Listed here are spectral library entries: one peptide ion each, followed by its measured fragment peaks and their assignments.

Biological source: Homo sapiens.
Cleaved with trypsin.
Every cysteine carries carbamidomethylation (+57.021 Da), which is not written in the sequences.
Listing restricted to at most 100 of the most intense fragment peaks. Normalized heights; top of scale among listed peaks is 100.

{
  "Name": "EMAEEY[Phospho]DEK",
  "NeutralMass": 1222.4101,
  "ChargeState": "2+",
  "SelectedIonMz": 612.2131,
  "m_z": [100.45,199.25,217.70,258.14,263.10,263.58,314.11,326.24,332.13,353.66,360.06,360.46,373.17,427.71,429.84,436.66,442.12,465.22,465.24,470.61,471.21,471.74,474.16,482.17,482.67,493.19,498.19,502.11,513.06,519.24,529.24,529.93,539.23,559.35,563.29,563.30,588.46,602.28,603.22,608.23,622.29,633.99,634.21,636.15,636.30,640.31,658.76,666.27,694.31,694.78,701.19,704.24,745.25,748.20,763.26,763.37,763.55,764.51,795.76,806.57,817.23,818.42,841.64,855.43,856.28,857.68,874.28,874.29,874.40,891.30,892.30,892.32,909.52,920.03,927.32,930.41,945.33,946.35,946.42,952.18,963.34,963.37,964.63,965.34,973.33,1014.47,1025.77,1044.86,1094.37,1108.45,1174.26,1204.44,1204.49,1205.58,1251.55,1492.07,1501.66,1521.72,1534.02,1628.21],
  "rel": [2,2,1,8,2,1,6,1,11,12,8,2,4,15,5,2,10,15,4,2,8,2,6,7,10,13,12,4,1,9,9,3,12,1,8,8,2,5,8,8,8,8,35,3,8,7,2,11,9,3,4,1,22,8,100,8,2,2,2,1,7,2,2,5,7,5,7,26,4,7,41,5,5,1,7,5,5,6,8,2,97,7,5,11,5,9,2,2,5,6,2,4,2,1,2,4,1,1,1,1],
  "label": ["","","","","","","b3-H2O","","","","","","y3-H2O","","","","","","","","","","","y7^2+","","","","","","","","","","","","","","","","","","","y4","","","","","","","","","","y5-H2O","","y5","","","","","","","","","","","","","y6-H2O","","","y6","","","","","","y7-H2O","","","","y7","","","","","","","","","","","","","","","","","","",""]
}
Probability correct: 99%